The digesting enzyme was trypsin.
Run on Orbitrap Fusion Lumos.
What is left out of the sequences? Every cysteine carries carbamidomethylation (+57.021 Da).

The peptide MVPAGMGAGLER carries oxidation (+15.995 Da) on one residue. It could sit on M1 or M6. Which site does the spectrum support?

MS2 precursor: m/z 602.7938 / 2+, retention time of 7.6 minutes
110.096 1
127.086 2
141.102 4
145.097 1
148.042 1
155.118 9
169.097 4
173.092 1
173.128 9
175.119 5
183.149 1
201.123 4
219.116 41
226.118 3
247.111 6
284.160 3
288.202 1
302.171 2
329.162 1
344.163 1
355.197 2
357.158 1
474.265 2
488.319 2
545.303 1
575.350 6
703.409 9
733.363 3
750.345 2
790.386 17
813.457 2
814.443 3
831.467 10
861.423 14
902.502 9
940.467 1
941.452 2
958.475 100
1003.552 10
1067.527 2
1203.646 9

The modification must be on M1, not on M6, to fit y(8) at 790.386, y(9) at 861.423 and y(10) at 958.475. Result: site M1, M[Oxidation]VPAGMGAGLER.

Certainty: 0.99
Peak identities: 141.102 is PA-CO internal | 169.097 is PA internal | 175.119 is y(1) | 219.116 is a(2) | 226.118 is PAG internal | 247.111 is b(2) | 344.163 is b(3) | 357.158 is PAGM internal | 474.265 is y(4) | 545.303 is y(5) | 733.363 is y(7) | 790.386 is y(8) | 861.423 is y(9) | 940.467 is y(10)-H2O | 941.452 is y(10)-NH3 | 958.475 is y(10)